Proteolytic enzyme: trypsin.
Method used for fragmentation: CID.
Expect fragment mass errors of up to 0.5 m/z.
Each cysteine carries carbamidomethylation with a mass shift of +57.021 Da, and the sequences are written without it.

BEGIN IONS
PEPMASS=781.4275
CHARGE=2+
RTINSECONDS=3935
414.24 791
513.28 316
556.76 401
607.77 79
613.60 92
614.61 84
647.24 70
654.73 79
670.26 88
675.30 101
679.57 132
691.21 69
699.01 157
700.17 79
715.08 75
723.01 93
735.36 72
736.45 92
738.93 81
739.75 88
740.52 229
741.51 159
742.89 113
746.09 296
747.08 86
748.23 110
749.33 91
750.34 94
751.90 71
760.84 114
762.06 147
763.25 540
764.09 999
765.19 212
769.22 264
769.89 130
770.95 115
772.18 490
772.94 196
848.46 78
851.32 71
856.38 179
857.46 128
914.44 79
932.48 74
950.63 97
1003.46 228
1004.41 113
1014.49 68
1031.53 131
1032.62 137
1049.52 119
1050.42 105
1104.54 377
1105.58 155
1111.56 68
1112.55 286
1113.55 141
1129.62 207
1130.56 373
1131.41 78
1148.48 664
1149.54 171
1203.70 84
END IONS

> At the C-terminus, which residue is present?
That is lysine (K).

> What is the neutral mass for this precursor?
In daltons, 1560.840, from (m/z − 1.00728) × 2.

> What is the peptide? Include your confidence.
VSTAVTFDEVVPGLK - 0.99

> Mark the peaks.
y4 = 414.24; y5 = 513.28; precursor-H2O²⁺ = 772.18; y8 = 856.38; b9-H2O = 932.48; y9 = 1003.46; y9 13C = 1004.41; b10-H2O = 1031.53; b10 = 1049.52; y10 = 1104.54; y10 13C = 1105.58; b11-H2O = 1130.56; b11-H2O 13C = 1131.41; b11 = 1148.48; b11 13C = 1149.54; y11 = 1203.70

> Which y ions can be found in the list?
y4, y5, y8, y9, y10 and y11.

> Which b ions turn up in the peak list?
b10 and b11.

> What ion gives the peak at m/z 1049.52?
m/z 1049.52, ion b10, the first 10 residues (VSTAVTFDEV), charge 1+.

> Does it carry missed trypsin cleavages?
No site was missed.